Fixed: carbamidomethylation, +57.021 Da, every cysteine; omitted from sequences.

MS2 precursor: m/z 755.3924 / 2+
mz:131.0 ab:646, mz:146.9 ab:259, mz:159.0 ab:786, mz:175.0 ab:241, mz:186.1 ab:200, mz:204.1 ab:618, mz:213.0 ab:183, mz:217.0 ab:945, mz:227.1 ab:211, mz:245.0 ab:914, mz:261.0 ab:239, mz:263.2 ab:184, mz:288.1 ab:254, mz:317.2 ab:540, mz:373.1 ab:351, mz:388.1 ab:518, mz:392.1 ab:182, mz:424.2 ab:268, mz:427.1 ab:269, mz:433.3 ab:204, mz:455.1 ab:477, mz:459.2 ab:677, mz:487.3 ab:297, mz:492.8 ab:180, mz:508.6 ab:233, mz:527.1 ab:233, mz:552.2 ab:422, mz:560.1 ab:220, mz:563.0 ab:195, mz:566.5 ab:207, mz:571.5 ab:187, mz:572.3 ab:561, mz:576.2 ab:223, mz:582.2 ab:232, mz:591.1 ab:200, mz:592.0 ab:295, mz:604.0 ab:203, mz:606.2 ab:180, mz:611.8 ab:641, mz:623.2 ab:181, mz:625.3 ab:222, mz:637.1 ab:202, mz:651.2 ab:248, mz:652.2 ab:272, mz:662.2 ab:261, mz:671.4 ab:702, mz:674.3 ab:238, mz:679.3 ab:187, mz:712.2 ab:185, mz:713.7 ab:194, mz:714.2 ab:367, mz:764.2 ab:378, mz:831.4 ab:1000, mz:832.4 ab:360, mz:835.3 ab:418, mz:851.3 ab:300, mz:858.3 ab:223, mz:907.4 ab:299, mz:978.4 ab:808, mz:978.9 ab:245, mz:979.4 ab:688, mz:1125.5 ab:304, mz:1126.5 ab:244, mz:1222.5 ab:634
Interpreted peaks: y1 +K (146.9) | y2 +G (204.1) | y3 +L (317.2) | y4 +A (388.1) | y5 +A (459.2) | y6 +L (572.3) | y7 +V (671.4) | y8 +C (831.4) | y9 +F (978.4) | y10 +F (1125.5) | y11 +P (1222.5) | y11(2+) (611.8) | b2 +SA (159.0) | b3 +E (288.1) | b6 +PFF (679.3) | a2 (131.0) | a6 (651.2) | y8 iso1 (832.4) | y10 iso1 (1126.5)
ID: SAEPFFCVLAALGK [almost certain, 99%]
Molecular formula: C70H108N16O19S
Theoretical neutral mass: 1508.7697 Da
Precursor error: +0.3 ppm
Matched intensity: 43%
Bonds covered: 12 of 13
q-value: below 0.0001
Neutral mass: 1508.770 Da
Order taken from the database: S1-A2

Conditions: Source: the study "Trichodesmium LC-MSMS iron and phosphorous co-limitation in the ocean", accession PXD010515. Organism: Trichodesmium erythraeum IMS101. Proteins extracted, embedded in polyacrylamide tube gel, reduced, alkylated, trypsin digested, peptides extracted; label-free LC-MS/MS on Orbitrap Fusion. Conditions of this sample: strain: IMS101. Digestion was done with trypsin. The instrument in this experiment was Orbitrap Fusion. Expect fragment mass errors of up to 0.5 m/z.